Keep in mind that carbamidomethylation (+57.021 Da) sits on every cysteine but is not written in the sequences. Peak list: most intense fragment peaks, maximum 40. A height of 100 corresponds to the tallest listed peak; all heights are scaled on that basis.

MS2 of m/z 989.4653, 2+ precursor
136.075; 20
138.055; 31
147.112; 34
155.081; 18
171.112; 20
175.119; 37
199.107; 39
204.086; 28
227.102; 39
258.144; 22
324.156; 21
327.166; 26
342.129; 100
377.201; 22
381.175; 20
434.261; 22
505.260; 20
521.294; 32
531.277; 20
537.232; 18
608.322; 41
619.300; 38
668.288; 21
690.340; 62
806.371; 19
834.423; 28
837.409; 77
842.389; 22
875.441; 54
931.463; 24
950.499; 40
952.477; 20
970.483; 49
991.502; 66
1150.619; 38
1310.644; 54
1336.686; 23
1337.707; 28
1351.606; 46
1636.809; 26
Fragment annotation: 147.112 -> y(1); 199.107 -> a(2); 227.102 -> b(2); 258.144 -> y(2)-H2O; 327.166 -> int PTQ; 342.129 -> b(3); 377.201 -> y(3); 505.260 -> y(4); 619.300 -> y(5); 668.288 -> b(6); 690.340 -> y(6); 837.409 -> y(7); 950.499 -> y(8); 1150.619 -> y(10); 1310.644 -> y(11); 1636.809 -> y(14)
Possible identities: {"PEDPTQCSLLFANQTEK": "confident, 99%"}
Modifications: only the fixed ones; Calculated mass: 1976.9150 Da; Error: +0.6 ppm; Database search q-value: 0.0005; Cleavage: one end was not made by the enzyme; Order not shown by the fragments: P1-E2, P4-Q6, S8-L9, T15-E16

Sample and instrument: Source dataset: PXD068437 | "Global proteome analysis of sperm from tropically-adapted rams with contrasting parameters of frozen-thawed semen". Taxon: Ovis aries. The sample: strain: hair sheep. The peptides come from proteins digested with trypsin. Run on Q Exactive Plus.